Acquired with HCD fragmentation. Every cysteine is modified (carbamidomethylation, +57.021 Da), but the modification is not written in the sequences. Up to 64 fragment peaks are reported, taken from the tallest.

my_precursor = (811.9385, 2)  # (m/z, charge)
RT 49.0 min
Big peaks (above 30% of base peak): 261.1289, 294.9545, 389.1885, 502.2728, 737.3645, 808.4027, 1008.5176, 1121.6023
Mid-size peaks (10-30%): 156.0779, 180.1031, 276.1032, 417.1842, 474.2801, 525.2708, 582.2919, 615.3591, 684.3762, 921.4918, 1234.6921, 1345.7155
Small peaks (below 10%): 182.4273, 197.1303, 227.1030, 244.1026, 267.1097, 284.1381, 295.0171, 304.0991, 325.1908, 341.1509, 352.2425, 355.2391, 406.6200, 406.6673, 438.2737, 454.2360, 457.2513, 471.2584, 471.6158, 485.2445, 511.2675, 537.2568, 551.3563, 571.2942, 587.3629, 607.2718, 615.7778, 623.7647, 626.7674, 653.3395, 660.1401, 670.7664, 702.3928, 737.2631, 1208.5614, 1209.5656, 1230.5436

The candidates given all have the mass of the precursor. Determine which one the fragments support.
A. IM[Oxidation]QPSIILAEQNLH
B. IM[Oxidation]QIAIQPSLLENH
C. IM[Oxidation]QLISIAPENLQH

Candidate C. b and y ions with a match: 5 for A, 6 for B and 14 for C.

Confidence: confident
Fragment ions:
ion	m/z
y1 +H	156.0779
y2 +Q	284.1381
y4 +NL	511.2675
y6 +PE	737.3645
y7 +A	808.4027
y8 +I	921.4918
y9 +S	1008.5176
y10 +I	1121.6023
y11 +L	1234.6921
b2 +IM[Oxidation]	261.1289
b3 +Q	389.1885
b4 +L	502.2728
b5 +I	615.3591
b6 +S	702.3928
y2-NH3	267.1097
y12-NH3	1345.7155
b2-CH4SO	197.1303
b3-CH4SO	325.1908
b4-CH4SO	438.2737
b4-NH3	485.2445
b5-CH4SO	551.3563
b6-H2O	684.3762
a4	474.2801
a5	587.3629
int(PE)	227.1030
int(M[Oxidation]Q)	276.1032
int(PEN)	341.1509
int(QLI)	355.2391
int(PENL)	454.2360
int(PENLQ)	582.2919